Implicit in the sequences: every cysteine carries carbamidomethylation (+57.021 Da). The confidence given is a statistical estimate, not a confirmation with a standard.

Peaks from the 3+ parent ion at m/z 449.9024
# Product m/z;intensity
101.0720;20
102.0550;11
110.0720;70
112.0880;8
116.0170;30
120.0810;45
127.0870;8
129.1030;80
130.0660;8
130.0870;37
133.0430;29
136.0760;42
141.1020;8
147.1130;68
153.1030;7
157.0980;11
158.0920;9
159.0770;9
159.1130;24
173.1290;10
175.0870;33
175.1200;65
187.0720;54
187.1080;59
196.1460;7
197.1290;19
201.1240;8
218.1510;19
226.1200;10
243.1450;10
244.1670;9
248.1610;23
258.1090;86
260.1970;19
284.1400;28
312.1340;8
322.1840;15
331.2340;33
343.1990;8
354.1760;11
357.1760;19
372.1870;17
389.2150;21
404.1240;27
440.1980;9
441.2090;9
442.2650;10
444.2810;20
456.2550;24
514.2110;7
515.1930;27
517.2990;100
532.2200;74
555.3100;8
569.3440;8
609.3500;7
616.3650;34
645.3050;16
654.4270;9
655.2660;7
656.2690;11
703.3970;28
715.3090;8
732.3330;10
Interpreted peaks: 147.1130 (y1+ +K) | 260.1970 (y2+ +I) | 331.2340 (y3+ +A) | 517.2990 (y5+ +GE) | 616.3650 (y6+ +V) | 703.3970 (y7+ +S) | 243.1450 (b2+ +KN) | 372.1870 (b3+ +E) | 532.2200 (b4+ +C) | 645.3050 (b5+ +L) | 732.3330 (b6+ +S) | 129.1030 (y1-H2O+) | 130.0870 (y1-NH3+) | 442.2650 (y4-H2O+) | 343.1990 (y7-H2O++) | 226.1200 (b2-NH3+) | 354.1760 (b3-H2O+) | 514.2110 (b4-H2O+) | 515.1930 (b4-NH3+) | 715.3090 (b6-NH3+) | 258.1090 (internal GEA) | 357.1760 (internal VGEA) | 404.1240 (internal NEC) | 102.0550 (imm. E) | 133.0430 (imm. C(cam))
Proposed sequence: KNECLSVGEAIK, very high, 99%
Modifications: only the fixed ones; Theoretical neutral mass: 1346.6864 Da; Mass error: -0.8 ppm; Backbone bonds with an ion: 9 of 11; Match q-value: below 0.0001; Protein match: dihydroxy-acid dehydratase (NCU04579, Q1K658); Measured neutral mass: 1346.685 Da

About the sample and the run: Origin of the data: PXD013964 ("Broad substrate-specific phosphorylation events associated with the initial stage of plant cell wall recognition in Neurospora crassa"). Sample from Neurospora crassa. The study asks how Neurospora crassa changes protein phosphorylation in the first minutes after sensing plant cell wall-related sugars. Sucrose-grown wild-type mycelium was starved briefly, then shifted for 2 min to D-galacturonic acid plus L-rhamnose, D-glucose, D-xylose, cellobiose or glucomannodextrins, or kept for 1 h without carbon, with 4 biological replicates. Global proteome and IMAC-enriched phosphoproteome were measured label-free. Recorded for this sample: strain: FGSC 2489; genotype: wild type; medium: Vogel's salts, pre-grown on 2% sucrose; treatment: cellobiose; dose: 0.5%; time: 2 minute. enzyme=trypsin. MS used: Q Exactive.